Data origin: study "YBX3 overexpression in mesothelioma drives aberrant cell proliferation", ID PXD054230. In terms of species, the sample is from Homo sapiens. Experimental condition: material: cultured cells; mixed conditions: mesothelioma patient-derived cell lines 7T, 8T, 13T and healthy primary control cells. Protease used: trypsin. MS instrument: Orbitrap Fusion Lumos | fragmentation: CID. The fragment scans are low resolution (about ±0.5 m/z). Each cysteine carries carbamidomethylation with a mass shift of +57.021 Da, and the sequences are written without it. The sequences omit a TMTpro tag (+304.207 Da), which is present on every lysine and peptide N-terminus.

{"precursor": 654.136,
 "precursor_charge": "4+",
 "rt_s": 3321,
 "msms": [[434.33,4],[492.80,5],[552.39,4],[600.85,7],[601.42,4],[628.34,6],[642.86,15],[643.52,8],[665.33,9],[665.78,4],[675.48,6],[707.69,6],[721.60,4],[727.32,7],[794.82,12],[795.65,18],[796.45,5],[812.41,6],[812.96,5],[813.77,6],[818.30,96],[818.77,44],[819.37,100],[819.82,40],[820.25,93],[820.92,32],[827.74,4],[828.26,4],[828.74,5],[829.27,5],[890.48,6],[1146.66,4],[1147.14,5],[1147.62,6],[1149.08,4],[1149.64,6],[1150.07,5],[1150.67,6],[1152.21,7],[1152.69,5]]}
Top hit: EGVKFDESEKTK
Confidence: highly likely
Calculated mass: 2612.5168 Da
Share of listed intensity explained: 8%
Bonds covered: 4 of 11
Source protein: Endoplasmin (HSP90B1, P14625)
Protein positions: 594-605
Organism: Homo sapiens
Observed mass: 2612.515 Da
Identified fragments:
b6^2	642.86
y6^2	665.33
y5^2	600.85
b7^2	707.69
y3^2	492.80
b5-NH3	1152.69
y2	552.39